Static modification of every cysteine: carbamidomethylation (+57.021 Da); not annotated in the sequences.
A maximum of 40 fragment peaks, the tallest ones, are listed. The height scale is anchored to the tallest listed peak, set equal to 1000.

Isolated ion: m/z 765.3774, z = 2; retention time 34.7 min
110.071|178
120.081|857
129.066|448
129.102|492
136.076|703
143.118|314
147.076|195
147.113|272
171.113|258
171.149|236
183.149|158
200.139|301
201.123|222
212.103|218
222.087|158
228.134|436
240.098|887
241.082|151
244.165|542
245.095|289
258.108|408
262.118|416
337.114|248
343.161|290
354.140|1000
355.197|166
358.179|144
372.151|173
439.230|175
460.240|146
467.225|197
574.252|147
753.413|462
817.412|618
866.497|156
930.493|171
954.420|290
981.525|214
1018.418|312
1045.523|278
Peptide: EQNLDLPM(+15.99)LSEPK
Match confidence: 0.99
Error: -2.7 ppm | Bond coverage: 8 of 12 | Protein match: Urocanate hydratase (hutU, B6ERX7) | Organism: Aliivibrio salmonicida
Ions assigned:
147.113: y1
244.165: y2
460.240: y4
817.412: y7
930.493: y8
1045.523: y9
258.108: b2
372.151: b3
129.102: y1-H2O
355.197: y3-H2O
753.413: y7-CH4SO
866.497: y8-CH4SO
981.525: y9-CH4SO
240.098: b2-H2O
241.082: b2-NH3
354.140: b3-H2O
467.225: b4-H2O
343.161: int NLD
358.179: int LPM(+15.99)
574.252: int PM(+15.99)LSE

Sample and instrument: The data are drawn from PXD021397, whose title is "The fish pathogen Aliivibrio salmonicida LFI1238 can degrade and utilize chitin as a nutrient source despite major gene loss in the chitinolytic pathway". Species: Aliivibrio salmonicida LFI1238. Experimental condition: strain: LFI1238; medium: minimal medium with 1% beta-chitin as sole carbon source; time: mid-exponential phase. The peptides result from digestion with trypsin. The peptide ions were fragmented by HCD; the mass spectrometer was Q Exactive.